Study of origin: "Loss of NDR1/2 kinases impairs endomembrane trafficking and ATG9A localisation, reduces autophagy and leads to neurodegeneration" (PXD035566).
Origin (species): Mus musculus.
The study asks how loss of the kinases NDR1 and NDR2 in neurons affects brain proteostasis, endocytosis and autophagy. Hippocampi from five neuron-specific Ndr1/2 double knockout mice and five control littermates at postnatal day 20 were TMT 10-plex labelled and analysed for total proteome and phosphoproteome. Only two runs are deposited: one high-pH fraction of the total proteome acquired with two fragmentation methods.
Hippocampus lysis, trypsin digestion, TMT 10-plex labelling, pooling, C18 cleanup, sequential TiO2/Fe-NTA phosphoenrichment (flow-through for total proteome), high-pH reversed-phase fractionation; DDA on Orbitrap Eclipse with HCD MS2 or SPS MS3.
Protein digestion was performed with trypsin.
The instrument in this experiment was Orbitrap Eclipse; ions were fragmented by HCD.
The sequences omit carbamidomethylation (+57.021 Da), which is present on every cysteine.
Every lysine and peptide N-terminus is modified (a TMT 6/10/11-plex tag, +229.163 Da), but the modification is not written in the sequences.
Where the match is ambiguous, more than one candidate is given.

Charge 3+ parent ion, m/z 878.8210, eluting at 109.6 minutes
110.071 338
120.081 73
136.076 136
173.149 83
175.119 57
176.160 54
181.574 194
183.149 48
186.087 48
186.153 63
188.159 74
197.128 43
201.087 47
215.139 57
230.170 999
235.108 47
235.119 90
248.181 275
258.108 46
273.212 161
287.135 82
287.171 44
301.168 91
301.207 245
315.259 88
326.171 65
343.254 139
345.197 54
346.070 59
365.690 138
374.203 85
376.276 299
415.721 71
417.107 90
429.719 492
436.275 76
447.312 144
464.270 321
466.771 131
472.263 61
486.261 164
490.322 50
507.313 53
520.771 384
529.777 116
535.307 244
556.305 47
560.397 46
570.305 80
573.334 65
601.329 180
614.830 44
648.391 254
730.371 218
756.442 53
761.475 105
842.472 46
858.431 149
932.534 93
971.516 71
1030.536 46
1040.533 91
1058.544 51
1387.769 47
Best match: AYALLQEQTGGIIDAEREAK (0.90)
Modified residues: only the fixed ones
Calculated mass: 2633.4430 Da
Error: -0.7 ppm
Matched intensity: 41%
Backbone bonds with an ion: 9 of 19
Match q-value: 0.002
Taxon: Mus musculus
What each peak is:
136.08,immonium Y
230.17,intact tag
273.21,a1
287.14,internal QTG
301.21,b1
376.28,y1
436.28,a2
447.31,y2
464.27,b2
466.77,y6++
507.31,a3
535.31,b3
648.39,b4
761.48,b5
932.53,y6
1030.54,y7-NH3
1387.77,y11